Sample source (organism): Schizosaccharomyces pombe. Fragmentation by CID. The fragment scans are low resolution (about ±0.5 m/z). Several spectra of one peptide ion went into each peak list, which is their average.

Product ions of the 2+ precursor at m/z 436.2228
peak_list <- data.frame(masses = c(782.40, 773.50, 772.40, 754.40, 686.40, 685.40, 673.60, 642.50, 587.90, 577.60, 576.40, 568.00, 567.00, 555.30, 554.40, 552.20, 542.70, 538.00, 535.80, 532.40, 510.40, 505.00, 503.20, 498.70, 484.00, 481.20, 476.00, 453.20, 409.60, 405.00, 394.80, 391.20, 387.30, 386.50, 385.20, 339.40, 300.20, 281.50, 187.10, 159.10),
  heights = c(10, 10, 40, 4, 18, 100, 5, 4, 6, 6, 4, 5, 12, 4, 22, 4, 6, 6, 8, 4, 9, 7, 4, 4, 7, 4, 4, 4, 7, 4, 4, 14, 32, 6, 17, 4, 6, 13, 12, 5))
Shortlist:
- VSMYPFK - 98%
Bonds covered: 4 of 6 | Protein: Dolichyl-diphosphooligosaccharide--protein glycosyltransferase subunit 3 (ost3, Q8TFH3) | Position in protein: 300-306 | Organism: Schizosaccharomyces pombe | Stretches of unproven order: P5-K7
Assignments: 391.20 y3, 554.40 y4, 685.40 y5, 772.40 y6, 187.10 b2, 481.20 b4, 754.40 y6-H2O, 300.20 b3-H2O, 159.10 a2, 453.20 a4, 555.30 y4 iso1, 686.40 y5 iso1, 773.50 y6 iso1